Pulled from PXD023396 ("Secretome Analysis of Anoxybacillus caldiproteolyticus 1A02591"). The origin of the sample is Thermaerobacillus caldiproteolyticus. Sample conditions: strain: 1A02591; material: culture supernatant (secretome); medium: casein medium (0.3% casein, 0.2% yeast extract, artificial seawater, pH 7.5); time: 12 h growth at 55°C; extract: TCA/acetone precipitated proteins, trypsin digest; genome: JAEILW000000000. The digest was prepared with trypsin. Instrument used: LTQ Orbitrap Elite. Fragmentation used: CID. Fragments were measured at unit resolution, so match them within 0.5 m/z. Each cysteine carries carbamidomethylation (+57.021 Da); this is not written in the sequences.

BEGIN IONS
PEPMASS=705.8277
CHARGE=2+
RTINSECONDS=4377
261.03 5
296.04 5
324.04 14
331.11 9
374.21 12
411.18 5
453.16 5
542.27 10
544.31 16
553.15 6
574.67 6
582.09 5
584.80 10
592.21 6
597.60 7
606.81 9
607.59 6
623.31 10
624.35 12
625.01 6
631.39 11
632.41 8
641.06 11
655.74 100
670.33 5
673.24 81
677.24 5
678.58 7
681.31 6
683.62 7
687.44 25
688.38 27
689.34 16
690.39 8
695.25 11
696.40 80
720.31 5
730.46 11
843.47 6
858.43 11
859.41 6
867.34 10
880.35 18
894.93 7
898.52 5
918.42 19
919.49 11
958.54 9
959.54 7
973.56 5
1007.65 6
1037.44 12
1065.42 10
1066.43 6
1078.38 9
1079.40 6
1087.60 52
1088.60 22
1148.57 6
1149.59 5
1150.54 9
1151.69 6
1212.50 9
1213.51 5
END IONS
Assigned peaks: 261.03 y2; 374.21 y3; 544.31 y5; 858.43 y7; 973.56 y8; 1087.60 y10; 624.35 y11++; 324.04 b2; 553.15 b5; 867.34 b7; 1037.44 b9; 1150.54 b10; 296.04 a2; 696.40 parent-H2O++; 859.41 y7 iso1; 1088.60 y10 iso1; 1151.69 b10 iso1
ID: YCGGDWQGIINK - firm, 98%
Mods: only the fixed ones
Theoretical neutral mass: 1409.6398 Da
Precursor error: +0.8 ppm
Bond coverage: 7 of 11
Order taken from the database: W6-Q7, G8-I9, N11-K12